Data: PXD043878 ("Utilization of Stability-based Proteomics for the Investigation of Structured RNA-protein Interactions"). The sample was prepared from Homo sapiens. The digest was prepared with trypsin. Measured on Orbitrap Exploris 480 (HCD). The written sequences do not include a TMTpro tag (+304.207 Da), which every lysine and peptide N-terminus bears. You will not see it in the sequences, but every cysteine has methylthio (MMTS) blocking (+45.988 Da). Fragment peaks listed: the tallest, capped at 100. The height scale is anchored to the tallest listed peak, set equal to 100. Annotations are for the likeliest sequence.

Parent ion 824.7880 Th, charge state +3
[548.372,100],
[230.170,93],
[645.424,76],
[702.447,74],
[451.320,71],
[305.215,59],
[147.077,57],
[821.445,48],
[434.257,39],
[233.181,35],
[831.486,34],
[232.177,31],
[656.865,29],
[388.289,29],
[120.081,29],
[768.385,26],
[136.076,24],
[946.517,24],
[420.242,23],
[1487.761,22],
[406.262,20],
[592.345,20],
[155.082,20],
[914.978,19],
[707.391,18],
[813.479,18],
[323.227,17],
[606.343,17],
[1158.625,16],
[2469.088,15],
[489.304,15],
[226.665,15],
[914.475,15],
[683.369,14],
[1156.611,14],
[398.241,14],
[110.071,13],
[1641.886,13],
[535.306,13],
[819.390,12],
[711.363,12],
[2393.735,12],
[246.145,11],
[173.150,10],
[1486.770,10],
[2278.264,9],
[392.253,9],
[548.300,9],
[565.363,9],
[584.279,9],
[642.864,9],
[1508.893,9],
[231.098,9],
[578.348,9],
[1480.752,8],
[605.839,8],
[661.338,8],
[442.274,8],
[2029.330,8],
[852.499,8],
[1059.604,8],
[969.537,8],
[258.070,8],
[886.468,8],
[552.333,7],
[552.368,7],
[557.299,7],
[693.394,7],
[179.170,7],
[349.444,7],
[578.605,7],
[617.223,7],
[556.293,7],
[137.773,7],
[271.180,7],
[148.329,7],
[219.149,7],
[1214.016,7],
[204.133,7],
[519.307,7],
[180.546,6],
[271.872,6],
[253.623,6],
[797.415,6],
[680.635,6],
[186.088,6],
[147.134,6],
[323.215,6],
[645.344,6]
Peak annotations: 451.32 y1+ | 548.37 y2+ | 645.42 y3+ | 323.22 y3++ | 702.45 y4+ | 831.49 y5+ | 946.52 y6+ | 1059.60 y7+ | 645.34 y9++ | 969.54 y12++ | 434.26 b1+ | 535.31 b2+ | 592.35 b5++ | 656.87 b6++ | 707.39 b7++ | 1641.89 b9+ | 821.45 b9++ | 914.48 b11++ | 813.48 y5-H2O+ | 1487.76 y11-H2O+ | 519.31 b4-NH3++ | 406.26 a1+ | 155.08 internal-GP | 231.10 internal-ET | 305.22 intact tag | 914.98 b11++ M+1
Best hit: ETKSEETLDEGPPK (prob. 99%)
Modified residues: only the fixed ones; Precursor mass error: -6.3 ppm; Share of listed intensity explained: 48%; Backbone bonds with an ion: 11 of 13; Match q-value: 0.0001; Protein match: Peptidyl-prolyl cis-trans isomerase FKBP3 (FKBP3, Q00688); Species: Homo sapiens; Order taken from the database: K3-E5